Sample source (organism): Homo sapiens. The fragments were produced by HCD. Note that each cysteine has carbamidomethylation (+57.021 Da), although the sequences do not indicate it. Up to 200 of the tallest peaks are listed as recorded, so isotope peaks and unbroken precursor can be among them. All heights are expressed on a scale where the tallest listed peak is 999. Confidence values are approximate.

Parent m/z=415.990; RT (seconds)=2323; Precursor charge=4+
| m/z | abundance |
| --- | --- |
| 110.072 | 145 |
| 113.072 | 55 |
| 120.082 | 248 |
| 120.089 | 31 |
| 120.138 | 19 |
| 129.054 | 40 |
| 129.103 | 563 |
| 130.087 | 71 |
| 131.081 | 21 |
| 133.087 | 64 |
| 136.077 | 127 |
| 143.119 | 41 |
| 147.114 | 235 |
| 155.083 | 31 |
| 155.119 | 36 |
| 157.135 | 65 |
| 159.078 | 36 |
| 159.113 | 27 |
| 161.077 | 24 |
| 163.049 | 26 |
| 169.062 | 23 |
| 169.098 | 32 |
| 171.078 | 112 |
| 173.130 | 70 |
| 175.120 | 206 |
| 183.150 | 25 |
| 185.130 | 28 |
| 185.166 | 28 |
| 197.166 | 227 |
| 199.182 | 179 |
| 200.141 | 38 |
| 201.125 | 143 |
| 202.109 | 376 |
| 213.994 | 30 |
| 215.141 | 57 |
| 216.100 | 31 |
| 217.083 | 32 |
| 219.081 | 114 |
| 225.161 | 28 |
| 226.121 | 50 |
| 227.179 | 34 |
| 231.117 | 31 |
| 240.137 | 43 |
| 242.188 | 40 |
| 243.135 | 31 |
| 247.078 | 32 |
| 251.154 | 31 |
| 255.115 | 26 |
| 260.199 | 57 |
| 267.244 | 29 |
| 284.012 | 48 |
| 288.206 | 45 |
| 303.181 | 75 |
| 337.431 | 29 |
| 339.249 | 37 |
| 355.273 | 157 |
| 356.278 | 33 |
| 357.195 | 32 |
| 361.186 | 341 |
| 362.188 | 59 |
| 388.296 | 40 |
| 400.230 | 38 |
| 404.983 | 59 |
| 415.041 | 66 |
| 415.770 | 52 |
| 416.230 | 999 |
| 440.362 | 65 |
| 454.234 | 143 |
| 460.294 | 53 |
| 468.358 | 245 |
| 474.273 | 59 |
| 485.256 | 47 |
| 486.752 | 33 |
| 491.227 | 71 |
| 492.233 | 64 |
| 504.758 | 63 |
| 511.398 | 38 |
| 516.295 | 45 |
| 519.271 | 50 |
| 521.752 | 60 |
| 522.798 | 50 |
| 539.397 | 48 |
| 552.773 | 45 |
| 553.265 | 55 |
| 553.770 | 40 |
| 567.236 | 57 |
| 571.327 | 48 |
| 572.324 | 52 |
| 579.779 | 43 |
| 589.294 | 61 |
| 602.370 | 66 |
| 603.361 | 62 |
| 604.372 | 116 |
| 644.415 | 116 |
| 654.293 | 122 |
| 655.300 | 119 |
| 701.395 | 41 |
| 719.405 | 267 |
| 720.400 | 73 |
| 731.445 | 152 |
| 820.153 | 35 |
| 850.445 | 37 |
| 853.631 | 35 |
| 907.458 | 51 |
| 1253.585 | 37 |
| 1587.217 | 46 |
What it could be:
1) KILIANTGMDTDKIK, probability 0.99
Bonds covered: 12 of 14 | Protein: T-complex protein 1 subunit beta (CCT2, P78371) | Protein's organism: Homo sapiens
Fragment annotation:
- 129.103: y1-18
- 130.087: y1-17
- 147.114: y1
- 225.161: b2-17
- 242.188: b2
- 260.199: y2
- 355.273: b3
- 356.278: b3 13C
- 388.296: y3
- 440.362: a4
- 454.234: y8^2
- 468.358: b4
- 504.758: y9^2
- 511.398: a5
- 539.397: b5
- 552.773: y10-18^2
- 553.265: y10-17^2
- 553.770: y10-17^2 13C
- 604.372: y5
- 701.395: y6-18
- 719.405: y6
- 850.445: y7
- 907.458: y8